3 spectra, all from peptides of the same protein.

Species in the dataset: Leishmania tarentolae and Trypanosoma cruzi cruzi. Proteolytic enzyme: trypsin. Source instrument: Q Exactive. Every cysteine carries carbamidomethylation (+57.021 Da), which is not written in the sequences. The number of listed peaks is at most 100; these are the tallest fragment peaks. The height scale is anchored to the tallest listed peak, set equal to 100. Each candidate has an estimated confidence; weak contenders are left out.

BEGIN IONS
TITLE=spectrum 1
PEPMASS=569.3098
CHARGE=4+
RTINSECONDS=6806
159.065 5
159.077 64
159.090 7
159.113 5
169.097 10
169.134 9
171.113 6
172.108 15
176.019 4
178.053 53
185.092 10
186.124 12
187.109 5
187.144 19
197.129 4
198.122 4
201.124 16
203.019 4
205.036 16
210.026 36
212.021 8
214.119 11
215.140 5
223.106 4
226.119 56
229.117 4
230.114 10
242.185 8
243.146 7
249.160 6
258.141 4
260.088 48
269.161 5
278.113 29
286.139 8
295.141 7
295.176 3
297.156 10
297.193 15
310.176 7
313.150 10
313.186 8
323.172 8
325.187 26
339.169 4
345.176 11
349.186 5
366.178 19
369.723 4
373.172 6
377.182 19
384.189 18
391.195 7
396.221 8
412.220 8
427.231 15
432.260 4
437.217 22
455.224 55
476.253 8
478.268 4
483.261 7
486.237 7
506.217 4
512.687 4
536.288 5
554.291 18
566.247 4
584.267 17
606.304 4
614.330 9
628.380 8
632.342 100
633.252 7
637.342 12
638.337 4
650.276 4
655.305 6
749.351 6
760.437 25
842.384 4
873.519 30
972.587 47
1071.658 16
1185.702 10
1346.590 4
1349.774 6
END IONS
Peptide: SAAPGAVSGDIYNVVLKPGPAYK
Confidence in the match: near certain, 99%
Peaks accounted for:
ion	m/z
y6	632.342
b2	159.077
int. APG	226.119
b6	455.224
int. SGD	260.088
y9	972.587
y8	873.519
int. PGAV	325.187
y7	760.437
b6-18	437.217
b5-18	366.178
int. YNV	377.182
b7	554.291
b5	384.189
y10	1071.658
a6	427.231
b3	230.114
y11	1185.702
int. AAPG	297.156
int. PGPA	323.172
int. PGAVS	412.220
int. NVV	313.186
int. YNVV	476.253
int. GDI	286.139
int. PGPAY	486.237
y2	310.176
int. IYN	391.195
int. SGDI	373.172
b7-18	536.288
y4	478.268

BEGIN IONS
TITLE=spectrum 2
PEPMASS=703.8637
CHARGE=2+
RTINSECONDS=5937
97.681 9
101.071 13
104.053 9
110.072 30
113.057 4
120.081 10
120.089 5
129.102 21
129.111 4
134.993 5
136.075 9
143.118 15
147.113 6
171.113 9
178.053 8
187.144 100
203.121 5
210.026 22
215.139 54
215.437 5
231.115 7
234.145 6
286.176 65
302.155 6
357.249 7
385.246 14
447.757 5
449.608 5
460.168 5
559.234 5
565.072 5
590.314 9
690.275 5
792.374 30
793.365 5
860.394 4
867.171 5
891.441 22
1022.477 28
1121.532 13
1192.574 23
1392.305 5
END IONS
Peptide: TIAVMVSDAADVSK
Confidence in the match: near certain, 99%
Peaks accounted for:
ion	m/z
a2	187.144
b3	286.176
b2	215.139
y8	792.374
y10	1022.477
y12	1192.574
y9	891.441
y1-18	129.102
int. AV-28	143.118
b4	385.246
y11	1121.532
int. AV	171.113
imm(M)	104.053
y6	590.314
a4	357.249
int. VM	231.115
y2	234.145
y1	147.113
int. AVM	302.155
int. VM-28	203.121

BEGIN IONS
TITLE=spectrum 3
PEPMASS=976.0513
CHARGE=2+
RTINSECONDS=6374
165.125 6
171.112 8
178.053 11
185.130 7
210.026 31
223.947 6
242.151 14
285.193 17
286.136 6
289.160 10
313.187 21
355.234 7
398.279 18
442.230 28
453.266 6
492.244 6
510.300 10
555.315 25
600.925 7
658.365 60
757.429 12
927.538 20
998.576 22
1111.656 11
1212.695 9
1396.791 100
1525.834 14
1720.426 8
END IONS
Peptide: IAAGLEPSTLAGIVPSGKGGR
Confidence in the match: near certain, 99%
Peaks accounted for:
ion	m/z
y15	1396.791
y7	658.365
b6	555.315
y11	998.576
b4	313.187
y10	927.538
a4	285.193
int. AGL	242.151
y16	1525.834
y8	757.429
y12	1111.656
y3	289.160
y13	1212.695
int. GL	171.112
int. LAGI	355.234
b2	185.130

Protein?
Dihydrolipoamide acetyltransferaselike protein (LtaPh_2105601, A0A640KEZ3, Leishmania tarentolae).

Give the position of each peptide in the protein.
TIAVMVSDAADVSK (83-96), IAAGLEPSTLAGIVPSGKGGR (285-305), SAAPGAVSGDIYNVVLKPGPAYK (348-370).

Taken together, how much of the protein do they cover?
Together they cover 58 out of 397 residues (15%).